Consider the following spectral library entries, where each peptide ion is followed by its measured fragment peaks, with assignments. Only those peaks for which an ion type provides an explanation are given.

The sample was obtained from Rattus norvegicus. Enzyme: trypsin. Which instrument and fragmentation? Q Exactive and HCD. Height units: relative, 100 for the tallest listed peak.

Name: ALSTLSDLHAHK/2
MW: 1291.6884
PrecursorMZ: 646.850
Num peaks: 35
147.113 11 y1
157.133 100 a2
161.092 8 internal ST-CO
171.077 11 internal ST-H2O
185.129 62 b2
187.144 11 internal TL-CO
189.087 10 internal ST
201.124 7 internal LS
209.103 12 internal HA
215.139 4 internal TL
254.150 14 b3-H2O
266.161 13 y2-H2O
272.160 12 b3
284.168 28 y2
302.170 5 internal LST
322.188 3 internal LHA
373.210 7 b4
453.210 5 internal SDLH
460.747 6 y8++
474.257 4 y4-H2O
492.267 19 y4
502.268 3 y9-H2O++
511.273 4 y9++
545.781 4 y10-H2O++
554.790 12 y10++
605.352 24 y5
720.378 17 y6
789.399 9 y7-H2O
807.409 88 y7
902.476 4 y8-H2O
920.493 38 y8
1009.529 4 b10
1021.539 24 y9
1090.566 10 y10-H2O
1108.572 65 y10
Probability correct: 0.99

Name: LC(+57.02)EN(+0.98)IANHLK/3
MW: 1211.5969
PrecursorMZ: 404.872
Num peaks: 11
147.113 90 y1
246.127 18 a2
260.197 39 y2
274.121 54 b2
397.255 37 y3
494.273 17 y4-NH3
511.299 29 y4
518.191 22 b4
582.338 100 y5
695.414 21 y6
810.446 50 y7
Probability correct: 0.99